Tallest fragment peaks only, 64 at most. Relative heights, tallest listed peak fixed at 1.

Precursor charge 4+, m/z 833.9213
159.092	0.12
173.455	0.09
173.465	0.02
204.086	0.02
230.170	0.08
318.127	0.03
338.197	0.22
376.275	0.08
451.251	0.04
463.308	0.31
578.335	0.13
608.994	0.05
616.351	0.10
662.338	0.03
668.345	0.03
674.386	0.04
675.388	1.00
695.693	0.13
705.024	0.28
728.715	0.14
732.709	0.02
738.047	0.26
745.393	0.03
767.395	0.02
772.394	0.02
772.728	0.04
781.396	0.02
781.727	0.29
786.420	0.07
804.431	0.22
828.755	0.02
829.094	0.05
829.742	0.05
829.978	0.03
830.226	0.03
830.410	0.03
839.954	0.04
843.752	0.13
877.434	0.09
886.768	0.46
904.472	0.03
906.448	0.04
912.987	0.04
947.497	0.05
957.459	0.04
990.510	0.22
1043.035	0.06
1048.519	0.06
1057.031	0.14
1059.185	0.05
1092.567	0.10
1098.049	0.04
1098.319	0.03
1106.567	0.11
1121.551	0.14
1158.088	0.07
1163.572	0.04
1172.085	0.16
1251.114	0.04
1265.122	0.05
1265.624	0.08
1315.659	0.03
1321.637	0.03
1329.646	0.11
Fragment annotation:
* 376.28 = y(1)
* 463.31 = y(2)
* 578.34 = y(3)
* 675.39 = y(4)
* 338.20 = y(4)²⁺
* 804.43 = y(5)
* 990.51 = y(6)
* 1121.55 = y(7)
* 906.45 = y(20)³⁺
* 616.35 = b(3)
* 745.39 = b(4)
* 451.25 = b(5)²⁺
* 912.99 = b(13)²⁺
* 608.99 = b(13)³⁺
* 662.34 = b(14)³⁺
* 1057.03 = b(15)²⁺
* 705.02 = b(15)³⁺
* 1106.57 = b(16)²⁺
* 738.05 = b(16)³⁺
* 1172.09 = b(17)²⁺
* 781.73 = b(17)³⁺
* 1265.12 = b(18)²⁺
* 843.75 = b(18)³⁺
* 1329.65 = b(19)²⁺
* 886.77 = b(19)³⁺
* 957.46 = b(21)³⁺
* 786.42 = y(5)-H2O
* 839.95 = b(12)-NH3²⁺
* 904.47 = b(13)-NH3²⁺
* 1048.52 = b(15)-NH3²⁺
* 1098.05 = b(16)-NH3²⁺
* 1163.57 = b(17)-NH3²⁺
* 318.13 = internal MW
* 159.09 = imm(W)
* 230.17 = whole tag
* 1265.62 = b(18)²⁺ 13C
Proposed sequence: [+42.0106]-SK[+229.1629]EERPGREEILEC[+57.0215]QVMWEPDSK[+229.1629]
Reliability: 0.99
PTMs: acetylation on the N-terminus, a TMT 6/10/11-plex tag on K2, carbamidomethylation on C14 and a TMT 6/10/11-plex tag on K23
Theoretical neutral mass: 3331.6583 Da
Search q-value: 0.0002
Protein match: Acetoacetyl-CoA synthetase (AACS, Q86V21)
Position in protein: 2-24
Taxon: Homo sapiens
Residues the ladder does not order: S1-E3, P6-E13

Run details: Sample: Homo sapiens. The sample: material: sperm from semen; clinical group: normal. The proteins had been digested by trypsin. The peptide ions were fragmented by HCD; the mass spectrometer was Orbitrap Fusion.